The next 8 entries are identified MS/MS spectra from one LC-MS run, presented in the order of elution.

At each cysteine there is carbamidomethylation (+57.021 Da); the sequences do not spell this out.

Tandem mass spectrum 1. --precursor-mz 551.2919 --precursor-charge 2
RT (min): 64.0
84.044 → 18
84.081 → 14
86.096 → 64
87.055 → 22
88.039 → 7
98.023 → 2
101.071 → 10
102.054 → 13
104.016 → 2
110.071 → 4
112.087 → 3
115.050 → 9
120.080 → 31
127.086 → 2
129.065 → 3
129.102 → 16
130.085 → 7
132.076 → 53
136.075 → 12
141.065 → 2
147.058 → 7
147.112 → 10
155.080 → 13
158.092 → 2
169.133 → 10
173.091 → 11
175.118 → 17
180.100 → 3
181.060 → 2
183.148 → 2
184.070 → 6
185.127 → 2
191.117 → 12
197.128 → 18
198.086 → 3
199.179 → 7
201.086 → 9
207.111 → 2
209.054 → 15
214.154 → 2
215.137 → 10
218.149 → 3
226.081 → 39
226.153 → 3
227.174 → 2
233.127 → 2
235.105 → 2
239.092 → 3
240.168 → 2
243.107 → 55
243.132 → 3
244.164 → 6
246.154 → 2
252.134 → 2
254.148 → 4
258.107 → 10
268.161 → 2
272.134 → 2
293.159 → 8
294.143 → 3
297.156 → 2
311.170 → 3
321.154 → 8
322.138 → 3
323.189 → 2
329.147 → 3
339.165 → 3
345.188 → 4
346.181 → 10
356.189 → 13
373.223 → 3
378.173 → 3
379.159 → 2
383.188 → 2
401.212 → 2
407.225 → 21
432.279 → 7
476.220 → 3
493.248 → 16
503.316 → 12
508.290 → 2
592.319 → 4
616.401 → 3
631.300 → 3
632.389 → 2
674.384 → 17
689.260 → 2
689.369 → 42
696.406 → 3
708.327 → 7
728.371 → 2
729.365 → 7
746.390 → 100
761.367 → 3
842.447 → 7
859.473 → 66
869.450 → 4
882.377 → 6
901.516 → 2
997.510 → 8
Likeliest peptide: NQLGPVFGNR, 99%
Explained peaks:
  175.118 y1
  346.181 y3
  493.248 y4
  592.319 y5
  689.369 y6
  345.188 y6(2+)
  746.390 y7
  859.473 y8
  243.107 b2
  356.189 b3
  158.092 y1-NH3
  272.134 y2-NH3
  476.220 y4-NH3
  729.365 y7-NH3
  842.447 y8-NH3
  226.081 b2-NH3
  339.165 b3-NH3
  87.055 a1
  127.086 internal-GP-CO
  155.080 internal-GP
  169.133 internal-PV-CO
  197.128 internal-PV
  254.148 internal-GPV
  84.044 imm. Q-NH3
  86.096 imm. L/I
  101.071 imm. Q
  112.087 imm. R-NH3
  120.080 imm. F

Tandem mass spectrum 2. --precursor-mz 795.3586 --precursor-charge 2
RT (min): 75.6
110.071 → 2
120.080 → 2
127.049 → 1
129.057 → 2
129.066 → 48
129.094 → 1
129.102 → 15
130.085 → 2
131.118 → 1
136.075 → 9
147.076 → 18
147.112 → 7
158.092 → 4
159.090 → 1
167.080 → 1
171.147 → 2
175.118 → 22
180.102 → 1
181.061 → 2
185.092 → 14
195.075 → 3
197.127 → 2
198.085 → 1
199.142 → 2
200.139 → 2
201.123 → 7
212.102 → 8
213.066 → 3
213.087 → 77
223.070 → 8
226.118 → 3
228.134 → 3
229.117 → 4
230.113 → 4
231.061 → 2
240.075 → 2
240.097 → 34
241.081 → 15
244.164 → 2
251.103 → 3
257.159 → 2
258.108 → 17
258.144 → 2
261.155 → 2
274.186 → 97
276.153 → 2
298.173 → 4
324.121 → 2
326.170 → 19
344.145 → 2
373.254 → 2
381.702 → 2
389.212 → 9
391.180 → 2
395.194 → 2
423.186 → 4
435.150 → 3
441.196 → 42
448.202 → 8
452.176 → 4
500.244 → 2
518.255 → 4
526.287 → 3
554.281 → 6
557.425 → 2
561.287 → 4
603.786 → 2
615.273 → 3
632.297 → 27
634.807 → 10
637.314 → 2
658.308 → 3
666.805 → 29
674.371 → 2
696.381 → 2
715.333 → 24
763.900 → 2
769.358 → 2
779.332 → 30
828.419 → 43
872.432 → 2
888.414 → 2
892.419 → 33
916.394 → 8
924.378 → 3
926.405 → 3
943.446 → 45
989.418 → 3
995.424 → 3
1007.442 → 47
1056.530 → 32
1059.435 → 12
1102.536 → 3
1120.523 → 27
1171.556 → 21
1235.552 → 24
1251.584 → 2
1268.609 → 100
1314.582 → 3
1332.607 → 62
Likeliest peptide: EQPDLDLM(ox)NEDVR, 99%
Explained peaks:
  175.118 y1
  274.186 y2
  389.212 y3
  518.255 y4
  632.297 y5
  779.332 y6
  892.419 y7
  1007.442 y8
  1120.523 y9
  1235.552 y10
  1332.607 y11
  666.805 y11(2+)
  258.108 b2
  158.092 y1-NH3
  257.159 y2-NH3
  500.244 y4-H2O
  615.273 y5-NH3
  715.333 y6-CH4SO
  828.419 y7-CH4SO
  943.446 y8-CH4SO
  1056.530 y9-CH4SO
  1171.556 y10-CH4SO
  1268.609 y11-CH4SO
  634.807 y11-CH4SO(2+)
  240.097 b2-H2O
  241.081 b2-NH3
  452.176 b4-H2O
  230.113 a2
  185.092 internal-PD-CO
  201.123 internal-DL-CO
  213.087 internal-PD
  226.118 internal-QP
  229.117 internal-DL
  326.170 internal-PDL
  344.145 internal-DLD
  441.196 internal-PDLD
  554.281 internal-PDLDL

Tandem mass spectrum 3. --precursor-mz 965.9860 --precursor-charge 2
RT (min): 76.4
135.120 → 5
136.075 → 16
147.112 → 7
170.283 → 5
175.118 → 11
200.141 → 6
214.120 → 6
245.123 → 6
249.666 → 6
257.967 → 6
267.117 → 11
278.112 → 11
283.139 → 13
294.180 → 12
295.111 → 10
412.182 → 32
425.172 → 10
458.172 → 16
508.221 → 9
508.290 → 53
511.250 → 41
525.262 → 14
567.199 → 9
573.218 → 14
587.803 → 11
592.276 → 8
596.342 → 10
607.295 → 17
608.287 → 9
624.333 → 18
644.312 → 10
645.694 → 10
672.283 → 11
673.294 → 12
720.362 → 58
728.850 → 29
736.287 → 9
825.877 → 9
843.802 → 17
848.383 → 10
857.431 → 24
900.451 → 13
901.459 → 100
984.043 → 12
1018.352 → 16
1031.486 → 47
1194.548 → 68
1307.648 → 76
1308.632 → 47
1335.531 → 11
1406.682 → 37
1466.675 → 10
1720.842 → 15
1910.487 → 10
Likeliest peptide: IPANEVLYSSHPDYIGR, 99%
Explained peaks:
  175.118 y1
  508.290 y4
  720.362 y6
  857.431 y7
  1031.486 y9
  1194.548 y10
  1307.648 y11
  1406.682 y12
  1720.842 y15
  525.262 b5
  624.333 b6
  1308.632 b12
  900.451 y16-H2O(2+)
  596.342 a6
  283.139 internal-PAN
  412.182 internal-PANE
  511.250 internal-PANEV
  136.075 imm. Y

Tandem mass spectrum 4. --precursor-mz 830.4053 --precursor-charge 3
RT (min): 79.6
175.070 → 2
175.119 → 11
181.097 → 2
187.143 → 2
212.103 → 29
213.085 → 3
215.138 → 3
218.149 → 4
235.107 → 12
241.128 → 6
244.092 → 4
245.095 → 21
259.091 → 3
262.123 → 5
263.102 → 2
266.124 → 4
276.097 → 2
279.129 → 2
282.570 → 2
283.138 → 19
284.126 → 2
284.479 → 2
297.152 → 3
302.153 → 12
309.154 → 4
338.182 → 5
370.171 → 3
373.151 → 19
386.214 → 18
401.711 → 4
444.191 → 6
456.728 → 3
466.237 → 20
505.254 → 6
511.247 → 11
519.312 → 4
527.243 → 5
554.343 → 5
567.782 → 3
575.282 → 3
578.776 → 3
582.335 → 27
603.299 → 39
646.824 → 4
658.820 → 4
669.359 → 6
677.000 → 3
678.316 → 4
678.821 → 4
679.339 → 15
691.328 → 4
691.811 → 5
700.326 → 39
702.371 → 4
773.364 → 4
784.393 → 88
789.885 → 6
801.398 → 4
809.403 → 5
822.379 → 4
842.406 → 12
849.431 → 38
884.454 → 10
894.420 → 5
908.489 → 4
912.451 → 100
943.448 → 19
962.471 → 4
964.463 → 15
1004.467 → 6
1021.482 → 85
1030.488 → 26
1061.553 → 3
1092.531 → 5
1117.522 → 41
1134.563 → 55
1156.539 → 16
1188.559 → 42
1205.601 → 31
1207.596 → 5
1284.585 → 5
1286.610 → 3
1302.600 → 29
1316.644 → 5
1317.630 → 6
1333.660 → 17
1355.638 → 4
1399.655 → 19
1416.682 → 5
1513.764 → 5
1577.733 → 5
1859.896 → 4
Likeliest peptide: TRQPVSDQPM(ox)QALGDFVHQYR, 99%
Explained peaks:
  175.119 y1
  338.182 y2
  466.237 y3
  603.299 y4
  302.153 y4(2+)
  702.371 y5
  849.431 y6
  964.463 y7
  1021.482 y8
  511.247 y8(2+)
  1134.563 y9
  567.782 y9(2+)
  1205.601 y10
  1333.660 y11
  1577.733 y13
  386.214 b3
  582.335 b5
  669.359 b6
  784.393 b7
  912.451 b8
  456.728 b8(2+)
  505.254 b9(2+)
  1156.539 b10
  578.776 b10(2+)
  1284.585 b11
  1355.638 b12
  678.316 b12(2+)
  894.420 b16(2+)
  1004.467 y8-NH3
  1117.522 y9-NH3
  1188.559 y10-NH3
  1316.644 y11-NH3
  658.820 y11-NH3(2+)
  241.128 b2-NH3
  554.343 a5
  884.454 a8
  244.092 internal-DQ
  245.095 internal-PM(ox)
  266.124 internal-HQ
  373.151 internal-QPM(ox)
  444.191 internal-PM(ox)QA
  527.243 internal-PVSDQ
  678.821 b12(2+) 13C
Probably co-isolated: DFPNASSTYCSTLAK, charge 2, m/z 831.37; its peaks: y2 218.149, b2 263.102, y5 519.312, y6 679.339, y7 842.406, y8 943.448, y9 1030.488, y12 1302.600, y13 1399.655

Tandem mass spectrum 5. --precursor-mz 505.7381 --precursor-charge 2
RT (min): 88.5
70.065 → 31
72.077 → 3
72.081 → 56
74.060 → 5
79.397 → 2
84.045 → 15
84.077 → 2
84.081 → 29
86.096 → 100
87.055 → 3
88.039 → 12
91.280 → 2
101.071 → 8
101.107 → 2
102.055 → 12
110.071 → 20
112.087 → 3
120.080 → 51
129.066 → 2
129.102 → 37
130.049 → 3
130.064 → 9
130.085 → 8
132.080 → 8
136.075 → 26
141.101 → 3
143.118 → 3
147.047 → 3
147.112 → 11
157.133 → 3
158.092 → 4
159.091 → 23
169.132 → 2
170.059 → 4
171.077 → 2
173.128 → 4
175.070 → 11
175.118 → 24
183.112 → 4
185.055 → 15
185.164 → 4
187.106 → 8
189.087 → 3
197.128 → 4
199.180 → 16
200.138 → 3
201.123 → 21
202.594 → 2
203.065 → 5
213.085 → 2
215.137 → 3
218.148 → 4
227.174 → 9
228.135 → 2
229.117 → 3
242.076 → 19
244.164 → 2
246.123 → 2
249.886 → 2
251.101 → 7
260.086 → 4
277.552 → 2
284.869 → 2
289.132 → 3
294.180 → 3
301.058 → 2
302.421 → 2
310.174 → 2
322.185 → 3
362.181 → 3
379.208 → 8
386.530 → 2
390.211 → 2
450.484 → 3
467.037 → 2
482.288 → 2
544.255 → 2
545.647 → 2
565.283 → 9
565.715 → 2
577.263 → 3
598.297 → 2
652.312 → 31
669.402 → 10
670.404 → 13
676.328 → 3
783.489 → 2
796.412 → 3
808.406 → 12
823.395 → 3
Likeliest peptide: DSGVSWGFR, 99%
Explained peaks:
  175.118 y1
  322.185 y2
  379.208 y3
  565.283 y4
  652.312 y5
  808.406 y7
  203.065 b2
  260.086 b3
  158.092 y1-NH3
  362.181 y3-NH3
  185.055 b2-H2O
  242.076 b3-H2O
  88.039 a1
  175.070 a2
  72.081 imm. V
  112.087 imm. R-NH3
  120.080 imm. F
  159.091 imm. W

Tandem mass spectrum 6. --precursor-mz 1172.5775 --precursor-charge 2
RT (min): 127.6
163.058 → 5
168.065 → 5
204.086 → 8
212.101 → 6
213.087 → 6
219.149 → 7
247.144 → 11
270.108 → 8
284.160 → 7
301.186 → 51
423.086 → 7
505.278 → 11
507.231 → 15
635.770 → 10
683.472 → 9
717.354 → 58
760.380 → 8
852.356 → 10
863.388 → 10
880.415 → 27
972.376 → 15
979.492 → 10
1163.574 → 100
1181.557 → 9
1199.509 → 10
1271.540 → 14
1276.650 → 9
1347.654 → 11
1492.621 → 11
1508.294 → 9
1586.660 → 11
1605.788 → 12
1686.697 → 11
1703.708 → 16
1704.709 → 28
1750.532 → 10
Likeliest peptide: FVAGDISTNYLPSVYPDGFPGK, 90%
Explained peaks:
  301.186 y3
  505.278 y5
  717.354 y7
  880.415 y8
  979.492 y9
  1163.574 y11
  1276.650 y12
  247.144 b2
  284.160 y3-NH3
  863.388 y8-NH3
  1347.654 b13-H2O
  219.149 a2
  213.087 internal-PD
  270.108 internal-PDG

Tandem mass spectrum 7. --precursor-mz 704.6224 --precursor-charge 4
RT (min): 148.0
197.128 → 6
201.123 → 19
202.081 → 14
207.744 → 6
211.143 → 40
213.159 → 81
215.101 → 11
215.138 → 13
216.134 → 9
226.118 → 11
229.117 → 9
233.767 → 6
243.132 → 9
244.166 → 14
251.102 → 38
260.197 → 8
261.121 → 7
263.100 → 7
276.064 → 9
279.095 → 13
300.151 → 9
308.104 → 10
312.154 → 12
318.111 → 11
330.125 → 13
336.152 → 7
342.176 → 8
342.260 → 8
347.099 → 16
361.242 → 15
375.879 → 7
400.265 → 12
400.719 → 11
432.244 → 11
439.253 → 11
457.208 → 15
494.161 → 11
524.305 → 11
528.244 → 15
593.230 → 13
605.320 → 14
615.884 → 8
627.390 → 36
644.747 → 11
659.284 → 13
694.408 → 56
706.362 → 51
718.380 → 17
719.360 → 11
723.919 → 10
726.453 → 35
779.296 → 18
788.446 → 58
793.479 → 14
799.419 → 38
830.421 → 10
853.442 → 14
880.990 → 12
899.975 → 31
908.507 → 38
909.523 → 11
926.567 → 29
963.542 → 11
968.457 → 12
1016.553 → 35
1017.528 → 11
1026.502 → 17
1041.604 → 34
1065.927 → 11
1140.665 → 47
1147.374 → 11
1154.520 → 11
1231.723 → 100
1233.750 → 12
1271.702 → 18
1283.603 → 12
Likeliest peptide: FCDAVGELYSNLSKPLLDVGLYTIK, 99%
Explained peaks:
  260.197 y2
  361.242 y3
  524.305 y4
  694.408 y6
  793.479 y7
  908.507 y8
  1231.723 y11
  723.919 y13(2+)
  880.990 y16(2+)
  308.104 b2
  494.161 b4
  593.230 b5
  779.296 b7
  300.151 internal-GEL
  347.099 internal-CDA
  439.253 internal-PLLD

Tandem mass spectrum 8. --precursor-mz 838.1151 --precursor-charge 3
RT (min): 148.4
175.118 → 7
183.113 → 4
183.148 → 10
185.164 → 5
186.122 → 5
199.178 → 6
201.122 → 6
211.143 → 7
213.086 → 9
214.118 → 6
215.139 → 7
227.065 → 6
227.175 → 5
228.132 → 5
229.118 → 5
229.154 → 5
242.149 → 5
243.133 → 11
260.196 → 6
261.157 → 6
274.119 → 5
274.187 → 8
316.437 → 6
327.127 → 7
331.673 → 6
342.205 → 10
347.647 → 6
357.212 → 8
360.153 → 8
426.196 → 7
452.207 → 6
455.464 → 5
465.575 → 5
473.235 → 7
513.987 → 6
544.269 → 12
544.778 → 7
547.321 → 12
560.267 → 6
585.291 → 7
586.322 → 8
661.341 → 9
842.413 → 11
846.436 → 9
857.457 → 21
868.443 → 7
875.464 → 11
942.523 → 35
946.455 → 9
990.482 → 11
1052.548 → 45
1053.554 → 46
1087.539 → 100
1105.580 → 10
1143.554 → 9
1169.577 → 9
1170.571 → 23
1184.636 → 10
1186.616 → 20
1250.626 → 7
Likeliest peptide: IKDLPDFLIEAAVPDNVDTWLK, 90%
Explained peaks:
  260.196 y2
  547.321 y4
  331.673 y5(2+)
  875.464 y7
  990.482 y8
  1087.539 y9
  544.269 y9(2+)
  1186.616 y10
  357.212 b3
  942.523 b8
  1184.636 b10
  857.457 y7-H2O
  1169.577 y10-NH3
  585.291 y10-NH3(2+)
  242.149 internal-AAV
  327.127 internal-PDN
  360.153 internal-PDF
  426.196 internal-VPDN
  473.235 internal-LPDF
  586.322 internal-PDFLI

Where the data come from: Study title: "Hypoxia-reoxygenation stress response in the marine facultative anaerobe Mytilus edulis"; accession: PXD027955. Taxonomy: Mytilus edulis. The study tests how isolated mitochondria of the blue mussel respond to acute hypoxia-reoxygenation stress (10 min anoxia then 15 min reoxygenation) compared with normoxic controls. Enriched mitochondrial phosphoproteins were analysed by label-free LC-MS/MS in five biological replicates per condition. Proteolysis was carried out with trypsin. Spectra from Q Exactive.